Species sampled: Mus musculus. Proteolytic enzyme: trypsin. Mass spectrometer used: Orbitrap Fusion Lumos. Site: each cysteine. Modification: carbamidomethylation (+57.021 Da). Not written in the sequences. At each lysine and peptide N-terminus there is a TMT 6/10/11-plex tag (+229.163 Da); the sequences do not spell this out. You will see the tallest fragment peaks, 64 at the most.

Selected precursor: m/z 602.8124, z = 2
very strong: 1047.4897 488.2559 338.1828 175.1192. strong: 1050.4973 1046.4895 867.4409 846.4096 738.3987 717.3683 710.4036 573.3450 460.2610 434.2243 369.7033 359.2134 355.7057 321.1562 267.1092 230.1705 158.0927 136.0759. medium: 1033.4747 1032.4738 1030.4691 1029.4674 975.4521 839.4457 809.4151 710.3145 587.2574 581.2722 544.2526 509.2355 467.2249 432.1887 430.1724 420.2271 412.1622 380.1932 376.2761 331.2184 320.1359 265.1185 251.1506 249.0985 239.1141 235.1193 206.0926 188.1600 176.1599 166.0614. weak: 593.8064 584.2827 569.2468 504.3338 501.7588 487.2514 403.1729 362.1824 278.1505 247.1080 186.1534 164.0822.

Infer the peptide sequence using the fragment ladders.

The 2+ precursor at m/z 602.8124 corresponds to a neutral mass of 1203.610 Da.

y series, reading in from the C-terminus, initial value water plus a proton (19.018):
y1 175.1192: +156.1014 = R
y2 338.1828: +163.0636 = Y
y3 467.2249: +129.0421 = E
y5 717.3683: +250.1434 = a gap consistent with H + L/I
y6 846.4096: +129.0413 = E
MH+ exceeds the last y ion by 358.21, corresponding to E with the terminal +229.16

Series: b; read from: N-terminus; start: a proton (1.007):
b1 359.2134: +358.2061 = E with the terminal +229.16
b2 488.2559: +129.0425 = E
b4 738.3987: +250.1428 = a gap consistent with H + L/I
b5 867.4409: +129.0422 = E
Between the last b ion and the whole peptide (MH+ - H2O): 319.17 = a gap consistent with R + Y

These singly charged ions give only part of the sequence: EE<gap 250.1428>EYR.

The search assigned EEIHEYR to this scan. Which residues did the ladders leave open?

IH accounts for the 250.1428 gap (calc. 250.143).
Whole peptide: calculated 1203.609 Da, measured 1203.610.

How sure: 90%
Peak identities:
175.1192  y1
338.1828  y2
467.2249  y3
717.3683  y5
846.4096  y6
359.2134  b1
488.2559  b2
738.3987  b4
369.7033  b4^2
867.4409  b5
434.2243  b5^2
158.0927  y1-NH3
321.1562  y2-NH3
587.2574  y4-NH3
331.2184  a1
460.2610  a2
573.3450  a3
710.4036  a4
839.4457  a5
593.8064  p-H2O^2
239.1141  int HE-CO
249.0985  int HE-H2O
251.1506  int IH
267.1092  int HE
362.1824  int EIH-H2O
380.1932  int EIH
412.1622  int HEY-H2O
430.1724  int HEY
509.2355  int EIHE
136.0759  imm. Y
230.1705  tag ion